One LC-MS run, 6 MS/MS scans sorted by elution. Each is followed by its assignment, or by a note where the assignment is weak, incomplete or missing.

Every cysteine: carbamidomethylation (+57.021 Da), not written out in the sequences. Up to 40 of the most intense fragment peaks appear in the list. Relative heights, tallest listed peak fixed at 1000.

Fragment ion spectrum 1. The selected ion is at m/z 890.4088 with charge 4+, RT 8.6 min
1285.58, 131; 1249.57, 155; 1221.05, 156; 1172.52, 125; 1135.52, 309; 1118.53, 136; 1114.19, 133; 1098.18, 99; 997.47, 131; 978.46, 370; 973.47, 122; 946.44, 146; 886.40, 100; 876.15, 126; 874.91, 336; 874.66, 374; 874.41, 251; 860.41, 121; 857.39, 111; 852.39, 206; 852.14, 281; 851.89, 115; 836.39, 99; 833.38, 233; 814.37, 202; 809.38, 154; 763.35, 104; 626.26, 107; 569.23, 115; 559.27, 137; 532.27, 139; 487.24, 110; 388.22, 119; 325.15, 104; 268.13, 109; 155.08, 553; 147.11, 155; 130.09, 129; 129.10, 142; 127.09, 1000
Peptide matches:
1. GPP[Oxidation]GPM[Oxidation]GPPGLAGPP[Oxidation]GESGREGAP[Oxidation]GAEGSP[Oxidation]GRDGSP[Oxidation]GAK [long shot, 25%]
2. GPP[Oxidation]GP[Oxidation]MGPPGLAGPP[Oxidation]GESGREGAP[Oxidation]GAEGSP[Oxidation]GRDGSP[Oxidation]GAK [long shot, 15%]
Annotation for the leading candidate: 127.09 a2; 129.10 y1-18; 130.09 y1-17; 147.11 y1; 155.08 b2; 268.13 b3; 325.15 b4; 388.22 y4; 487.24 y10^2; 532.27 y6; 559.27 y12^2; 569.23 b6; 626.26 b7; 814.37 y26^3; 833.38 y27^3; 851.89 y37^4; 852.14 y37^4 13C; 852.39 y37^4 13C2; 874.41 prec-64^4; 874.66 prec-64^4 13C; 874.91 prec-64^4 13C2; 876.15 y38^4; 973.47 y10; 978.46 y32^3; 997.47 y33^3; 1118.53 b13; 1135.52 y37^3; 1172.52 y25^2; 1221.05 y26^2; 1249.57 y27^2

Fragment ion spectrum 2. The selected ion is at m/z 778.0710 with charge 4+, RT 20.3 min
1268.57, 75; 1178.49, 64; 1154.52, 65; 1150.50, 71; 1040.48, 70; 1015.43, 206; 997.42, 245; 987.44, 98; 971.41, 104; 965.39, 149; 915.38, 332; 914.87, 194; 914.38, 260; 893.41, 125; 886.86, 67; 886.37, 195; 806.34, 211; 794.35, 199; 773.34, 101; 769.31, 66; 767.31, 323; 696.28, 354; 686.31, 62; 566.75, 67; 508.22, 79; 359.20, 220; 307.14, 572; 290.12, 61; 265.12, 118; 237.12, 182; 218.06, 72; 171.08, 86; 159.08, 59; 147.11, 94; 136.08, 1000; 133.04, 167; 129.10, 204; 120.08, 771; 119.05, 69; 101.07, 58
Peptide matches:
1. YRTCDAFTYTGCGGNDNNFVSREDCK at M+2 [near certain, 99%]
Annotation: 120.08 F immonium; 129.10 y1-18; 133.04 C(cam) immonium; 136.08 Y immonium; 147.11 y1; 159.08 internal TG; 218.06 internal GC; 237.12 internal TY-28; 265.12 internal TY; 290.12 y2-17; 307.14 y2; 508.22 b8^2; 696.28 b5; 767.31 b6; 794.35 y6; 806.34 y14^2; 893.41 y7; 914.38 b7; 914.87 y16^2; 915.38 y16^2 13C; 965.39 y17^2; 987.44 a8; 997.42 b8-18; 1015.43 b8; 1040.48 y8; 1150.50 a9; 1154.52 y9; 1178.49 b9; 1268.57 y10

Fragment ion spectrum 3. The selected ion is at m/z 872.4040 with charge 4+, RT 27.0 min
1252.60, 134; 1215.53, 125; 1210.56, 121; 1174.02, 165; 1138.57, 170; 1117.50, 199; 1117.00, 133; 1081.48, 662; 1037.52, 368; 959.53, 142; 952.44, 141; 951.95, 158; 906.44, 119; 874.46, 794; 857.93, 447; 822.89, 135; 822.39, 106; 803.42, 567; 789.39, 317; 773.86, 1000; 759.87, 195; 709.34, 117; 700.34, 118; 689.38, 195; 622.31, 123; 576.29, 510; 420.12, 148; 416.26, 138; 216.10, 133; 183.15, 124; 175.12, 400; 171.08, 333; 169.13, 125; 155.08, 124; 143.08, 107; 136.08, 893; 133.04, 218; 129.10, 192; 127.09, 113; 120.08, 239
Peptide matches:
1. RRAQAGLCVCASSEPVCGSDANTYANLCQLR at M+2 [near certain, 98%]
Annotation: 133.04 C(cam) immonium; 136.08 Y immonium; 175.12 y1; 216.10 internal NT; 416.26 y3; 420.12 internal CGSD; 576.29 y4; 622.31 b11^2; 689.38 y5; 700.34 b13-18^2; 709.34 b13^2; 773.86 b14^2; 803.42 y6; 822.39 b15^2; 822.89 b15^2 13C; 874.46 y7; 1037.52 y8; 1081.48 b20^2; 1117.00 b21^2; 1117.50 b21^2 13C; 1138.57 y9; 1174.02 b22^2; 1215.53 b23-18^2; 1252.60 y10

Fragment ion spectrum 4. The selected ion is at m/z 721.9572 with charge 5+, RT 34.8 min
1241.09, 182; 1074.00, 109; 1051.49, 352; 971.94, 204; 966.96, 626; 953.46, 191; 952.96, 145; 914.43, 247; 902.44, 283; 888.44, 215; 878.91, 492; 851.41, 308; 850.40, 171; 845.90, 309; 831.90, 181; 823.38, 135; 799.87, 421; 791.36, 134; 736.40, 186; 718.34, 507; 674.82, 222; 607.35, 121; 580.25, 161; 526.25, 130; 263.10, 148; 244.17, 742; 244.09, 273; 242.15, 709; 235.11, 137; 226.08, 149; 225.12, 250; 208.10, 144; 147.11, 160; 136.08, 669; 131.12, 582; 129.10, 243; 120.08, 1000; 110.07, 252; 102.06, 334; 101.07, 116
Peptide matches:
1. LQFDGSLIIHPLQAEDAGTYSCGSTRPGRDSQK at M+1 [very likely, 90%]
Annotation: 101.07 Q immonium; 102.06 E immonium; 110.07 H immonium; 120.08 F immonium; 129.10 y1-18; 136.08 Y immonium; 147.11 y1; 225.12 b2-17; 235.11 internal FD-28; 242.15 b2; 244.09 internal DAG; 263.10 internal FD; 674.82 y12^2; 718.34 y13^2; 791.36 y14-17^2; 799.87 y14^2; 850.40 y15^2; 878.91 y16^2; 914.43 y17^2; 971.94 y18^2

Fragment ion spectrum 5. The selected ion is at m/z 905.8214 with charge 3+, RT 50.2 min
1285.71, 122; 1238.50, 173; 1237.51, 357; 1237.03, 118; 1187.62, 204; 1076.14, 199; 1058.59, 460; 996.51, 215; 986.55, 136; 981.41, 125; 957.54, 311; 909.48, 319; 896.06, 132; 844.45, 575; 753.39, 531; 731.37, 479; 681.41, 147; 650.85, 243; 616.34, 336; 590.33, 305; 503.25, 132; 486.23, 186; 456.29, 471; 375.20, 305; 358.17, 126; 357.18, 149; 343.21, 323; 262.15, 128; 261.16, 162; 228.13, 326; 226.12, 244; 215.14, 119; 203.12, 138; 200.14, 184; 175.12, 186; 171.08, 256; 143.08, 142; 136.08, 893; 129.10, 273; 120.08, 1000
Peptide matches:
1. VSRIPQGTFSNLENLTLLDLQNNK at M+1 [near certain, 99%]
Annotation: 120.08 F immonium; 129.10 y1-18; 200.14 internal NL-28; 215.14 internal LT; 226.12 internal PQ; 228.13 internal NL; 261.16 y2; 343.21 b3; 357.18 internal NLE; 358.17 y3-17; 375.20 y3; 456.29 b4; 486.23 y4-17; 616.34 y5; 650.85 b12^2; 681.41 b6; 731.37 y6; 844.45 y7; 957.54 y8; 986.55 b9; 1058.59 y9; 1187.62 b11; 1285.71 y11

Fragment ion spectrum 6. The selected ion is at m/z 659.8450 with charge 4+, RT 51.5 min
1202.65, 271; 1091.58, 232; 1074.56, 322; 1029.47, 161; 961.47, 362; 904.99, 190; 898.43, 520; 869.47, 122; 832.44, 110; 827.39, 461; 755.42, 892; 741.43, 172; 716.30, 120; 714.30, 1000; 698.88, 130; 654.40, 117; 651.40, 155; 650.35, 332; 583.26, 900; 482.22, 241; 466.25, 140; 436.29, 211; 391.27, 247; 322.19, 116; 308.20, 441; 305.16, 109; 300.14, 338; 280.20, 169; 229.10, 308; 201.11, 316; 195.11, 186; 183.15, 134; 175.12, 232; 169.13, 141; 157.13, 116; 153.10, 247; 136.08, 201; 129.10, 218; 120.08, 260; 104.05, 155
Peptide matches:
1. YLRLDGNEIKPPIPMALMTCFR at M+1 [near certain, 99%]
Annotation: 104.05 M immonium; 120.08 F immonium; 136.08 Y immonium; 175.12 y1; 195.11 internal PP; 201.11 internal PM-28; 229.10 internal PM; 300.14 internal PMA; 305.16 y2-17; 308.20 internal PPI; 322.19 y2; 436.29 internal IKPP; 466.25 b12^3; 482.22 y3; 583.26 y4; 650.35 b11^2; 698.88 b12^2; 714.30 y5; 755.42 b13^2; 827.39 y6; 869.47 b15^2; 898.43 y7; 904.99 b16^2; 961.47 b8; 1029.47 y8; 1074.56 b9; 1202.65 b10

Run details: The biological material was derived from Homo sapiens. Recorded for this sample: clinical group: pseudoexfoliation glaucoma. Digestion of the proteins employed trypsin. These are HCD spectra acquired on Q Exactive.